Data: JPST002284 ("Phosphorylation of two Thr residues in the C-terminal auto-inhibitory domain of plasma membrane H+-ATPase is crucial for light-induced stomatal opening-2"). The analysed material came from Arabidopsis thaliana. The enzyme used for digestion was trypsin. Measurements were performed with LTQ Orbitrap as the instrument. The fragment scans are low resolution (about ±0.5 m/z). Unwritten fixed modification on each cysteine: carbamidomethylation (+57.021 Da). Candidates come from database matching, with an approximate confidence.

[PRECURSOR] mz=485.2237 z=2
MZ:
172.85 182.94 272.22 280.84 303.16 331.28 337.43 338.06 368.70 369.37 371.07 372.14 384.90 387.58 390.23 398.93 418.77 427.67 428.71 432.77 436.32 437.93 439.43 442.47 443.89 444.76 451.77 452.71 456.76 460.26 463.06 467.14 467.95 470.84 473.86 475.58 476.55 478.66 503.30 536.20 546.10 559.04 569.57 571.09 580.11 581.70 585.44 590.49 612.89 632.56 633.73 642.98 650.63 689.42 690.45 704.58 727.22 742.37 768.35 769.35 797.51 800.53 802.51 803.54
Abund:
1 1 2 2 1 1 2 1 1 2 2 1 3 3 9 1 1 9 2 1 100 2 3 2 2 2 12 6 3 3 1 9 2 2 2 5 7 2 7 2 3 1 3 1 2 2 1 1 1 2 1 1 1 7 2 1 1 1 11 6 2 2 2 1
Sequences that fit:
1. S[Phospho]IGELSQR, high
Modifications: phosphorylation on S1
Formula: C36H65N12O17P
Intensity explained: 48%
Bonds covered: 3 of 7
Annotated peaks:
390.23: y3
503.30: y4
689.42: y6
467.14: b4
436.32: p-H3PO4++
467.95: b4 M+1
690.45: y6 M+1